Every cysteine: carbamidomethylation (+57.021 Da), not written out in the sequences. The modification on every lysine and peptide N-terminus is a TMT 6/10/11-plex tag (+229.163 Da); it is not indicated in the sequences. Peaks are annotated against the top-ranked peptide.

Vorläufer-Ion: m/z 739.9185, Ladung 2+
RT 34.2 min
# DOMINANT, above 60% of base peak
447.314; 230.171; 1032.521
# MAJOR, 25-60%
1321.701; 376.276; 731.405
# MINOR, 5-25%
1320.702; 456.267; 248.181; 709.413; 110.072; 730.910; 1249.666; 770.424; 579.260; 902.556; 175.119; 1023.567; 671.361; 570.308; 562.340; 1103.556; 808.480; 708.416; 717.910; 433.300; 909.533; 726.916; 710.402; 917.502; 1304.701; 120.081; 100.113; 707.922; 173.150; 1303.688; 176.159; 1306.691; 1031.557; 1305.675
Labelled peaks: {"376.276": "y1 +K", "447.314": "y2 +A", "562.340": "y3 +D", "709.413": "y4 +F", "808.480": "y5 +V", "909.533": "y6 +T", "1023.567": "y7 +N", "456.267": "b2 +PE", "570.308": "b3 +N", "671.361": "b4 +T", "770.424": "b5 +V", "917.502": "b6 +F", "1032.521": "b7 +D", "1103.556": "b8 +A", "730.910": "prec-H2O 2+", "731.405": "prec-NH3 2+", "120.081": "immonium F", "230.171": "whole tag"}
First choice: PENTVFDAK
Match confidence: 99%
Not ruled out: none close
Calculated mass: 1477.8182 Da | Precursor error: +2.8 ppm | Explained intensity: 65% | Cleavages seen: 7 of 8 | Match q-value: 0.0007 | Source protein: Endoplasmic reticulum chaperone BiP (Hspa5, P06761) | Residues: 88-96 | Protein's organism: Rattus norvegicus | Measured neutral mass: 1477.822 Da | Order not shown by the fragments: P1-E2

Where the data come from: The sample was prepared from Rattus norvegicus. Recorded for this sample: material: adenohypophysis; multiplexed conditions: negative control and GnRH (gonadorelin) treated. Protein digestion was performed with trypsin. Which instrument and fragmentation? Q Exactive HF and HCD.